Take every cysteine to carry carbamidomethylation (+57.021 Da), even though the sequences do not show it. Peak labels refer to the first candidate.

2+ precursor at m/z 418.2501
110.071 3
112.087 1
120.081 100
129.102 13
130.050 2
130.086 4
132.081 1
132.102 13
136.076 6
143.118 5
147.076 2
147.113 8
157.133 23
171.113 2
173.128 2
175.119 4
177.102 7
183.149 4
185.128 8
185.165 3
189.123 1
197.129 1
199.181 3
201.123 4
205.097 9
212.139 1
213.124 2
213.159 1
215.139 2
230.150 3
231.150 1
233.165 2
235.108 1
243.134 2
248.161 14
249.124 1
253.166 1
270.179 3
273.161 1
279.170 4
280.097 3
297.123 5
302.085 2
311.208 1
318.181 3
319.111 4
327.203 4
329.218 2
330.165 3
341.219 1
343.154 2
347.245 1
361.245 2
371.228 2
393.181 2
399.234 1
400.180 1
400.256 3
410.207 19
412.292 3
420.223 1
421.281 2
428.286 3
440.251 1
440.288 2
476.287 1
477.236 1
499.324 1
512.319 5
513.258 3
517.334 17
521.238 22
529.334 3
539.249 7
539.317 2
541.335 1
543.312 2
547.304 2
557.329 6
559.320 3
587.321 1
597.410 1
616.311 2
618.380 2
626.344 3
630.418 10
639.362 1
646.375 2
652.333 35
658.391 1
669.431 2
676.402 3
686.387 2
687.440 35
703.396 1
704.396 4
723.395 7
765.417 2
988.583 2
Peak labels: F immonium at 120.081, y1 at 132.102, y2 at 279.170, b3-18 at 311.208, b3 at 329.218, int(TVE) at 330.165, b4 at 428.286, int(TVEF) at 477.236, a5 at 529.334, b5-18 at 539.317, b5 at 557.329, a6 at 676.402, b6-18 at 686.387, b6 at 704.396
Putative peptide: KVTVEFI
Estimated probability: 0.70
Other contenders: KTVVEFI (0.10)
These differ by one swap of neighbours.
Precursor neutral mass: 834.486 Da

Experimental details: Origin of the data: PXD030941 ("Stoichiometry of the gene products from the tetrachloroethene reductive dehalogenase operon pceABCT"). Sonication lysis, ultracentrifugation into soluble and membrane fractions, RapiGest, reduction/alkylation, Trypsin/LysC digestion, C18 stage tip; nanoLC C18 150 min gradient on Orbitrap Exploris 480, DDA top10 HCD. Protease: trypsin. For these measurements the instrument was Orbitrap Exploris 480.